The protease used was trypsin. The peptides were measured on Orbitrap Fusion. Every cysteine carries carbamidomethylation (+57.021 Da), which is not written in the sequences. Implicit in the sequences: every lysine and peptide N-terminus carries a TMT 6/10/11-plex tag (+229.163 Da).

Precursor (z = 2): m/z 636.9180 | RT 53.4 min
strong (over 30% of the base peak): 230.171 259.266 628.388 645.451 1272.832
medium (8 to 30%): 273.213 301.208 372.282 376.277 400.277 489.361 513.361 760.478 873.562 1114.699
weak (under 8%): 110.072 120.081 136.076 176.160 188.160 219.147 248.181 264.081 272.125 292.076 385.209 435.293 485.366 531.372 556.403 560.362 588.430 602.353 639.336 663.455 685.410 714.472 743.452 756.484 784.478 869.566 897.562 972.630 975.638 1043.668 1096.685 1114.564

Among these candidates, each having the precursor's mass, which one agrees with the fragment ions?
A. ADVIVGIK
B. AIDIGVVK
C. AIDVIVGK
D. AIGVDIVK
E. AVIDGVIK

Option E. The b and y ions that match come to 8 for A, 4 for B, 6 for C, 6 for D and 14 for E.

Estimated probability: 0.99
Fragment annotation: y1 (376.277); y2 (489.361); y3 (588.430); y4 (645.451); y5 (760.478); y6 (873.562); y7 (972.630); b1 (301.208); b2 (400.277); b3 (513.361); b4 (628.388); b5 (685.410); b6 (784.478); b7 (897.562); y5-NH3 (743.452); a1 (273.213); a2 (372.282); a3 (485.366); a6 (756.484); a7 (869.566); prec (1272.832); int(DGV) (272.125); int(VIDG) (385.209); cleaved tag (230.171)